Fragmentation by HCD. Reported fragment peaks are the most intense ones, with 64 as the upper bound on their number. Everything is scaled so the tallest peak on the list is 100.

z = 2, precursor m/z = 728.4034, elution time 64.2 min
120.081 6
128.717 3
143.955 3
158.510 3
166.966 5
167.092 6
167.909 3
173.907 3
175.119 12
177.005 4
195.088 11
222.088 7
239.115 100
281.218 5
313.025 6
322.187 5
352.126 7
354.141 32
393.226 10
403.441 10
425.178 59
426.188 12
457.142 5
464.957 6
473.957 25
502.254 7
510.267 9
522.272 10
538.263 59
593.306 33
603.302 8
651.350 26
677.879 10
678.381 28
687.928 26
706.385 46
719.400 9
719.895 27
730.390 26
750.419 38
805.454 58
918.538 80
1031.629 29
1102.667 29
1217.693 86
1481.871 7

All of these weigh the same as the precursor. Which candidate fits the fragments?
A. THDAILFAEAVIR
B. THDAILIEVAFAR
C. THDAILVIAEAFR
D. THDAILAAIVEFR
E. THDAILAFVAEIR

C = THDAILVIAEAFR.

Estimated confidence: 0.99
Peak annotations:
175.119 → y1
322.187 → y2
393.226 → y3
522.272 → y4
593.306 → y5
706.385 → y6
805.454 → y7
918.538 → y8
1031.629 → y9
1102.667 → y10
1217.693 → y11
677.879 → y12++
239.115 → b2
354.141 → b3
425.178 → b4
538.263 → b5
651.350 → b6
750.419 → b7
510.267 → a5
719.400 → p-H2O++
719.895 → p-NH3++
120.081 → imm. F